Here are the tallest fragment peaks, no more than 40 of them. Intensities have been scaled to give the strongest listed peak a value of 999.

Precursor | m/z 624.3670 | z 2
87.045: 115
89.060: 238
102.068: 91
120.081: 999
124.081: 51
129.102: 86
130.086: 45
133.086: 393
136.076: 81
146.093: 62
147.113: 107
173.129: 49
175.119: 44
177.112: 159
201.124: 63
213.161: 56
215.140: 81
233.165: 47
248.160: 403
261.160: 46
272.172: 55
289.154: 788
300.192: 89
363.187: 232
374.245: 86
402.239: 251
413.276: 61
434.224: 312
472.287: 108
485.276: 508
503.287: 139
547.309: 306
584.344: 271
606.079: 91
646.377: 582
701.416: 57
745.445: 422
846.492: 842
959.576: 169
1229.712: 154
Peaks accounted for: 147.113 [y1 +K]; 248.160 [y2 +T]; 363.187 [y3 +D]; 434.224 [y4 +A]; 547.309 [y5 +L]; 646.377 [y6 +V]; 745.445 [y7 +V]; 846.492 [y8 +T]; 959.576 [y9 +L]; 289.154 [b2 +(fo)-IF]; 402.239 [b3 +L]; 503.287 [b4 +T]; 701.416 [b6 +VV]; 129.102 [y1-18]; 130.086 [y1-17]; 485.276 [b4-18]; 584.344 [b5-18]; 261.160 [a2]; 374.245 [a3]; 173.129 [internal-TV-28]; 201.124 [internal-TV]; 213.161 [internal-VL]; 215.140 [internal-LT]; 300.192 [internal-TVV]; 413.276 [internal-LTVV]; 120.081 [Imm-F]
ID: (fo)-IFLTVVLADTK - fairly high, 90%
Modifications: formylation on the N-terminus
Mass error: +1.7 ppm
Intensity explained: 81%
Cleavages seen: 9 of 10
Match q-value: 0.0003
Precursor neutral mass: 1246.719 Da
Residues the ladder does not order: I1-F2

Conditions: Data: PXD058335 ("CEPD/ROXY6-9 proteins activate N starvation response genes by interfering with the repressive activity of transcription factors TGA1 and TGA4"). Organism(s): Arabidopsis thaliana. Proteins were cut into peptides with trypsin. The instrument was Q Exactive HF. The software merged each recognised isotope cluster into one peak at charge 1.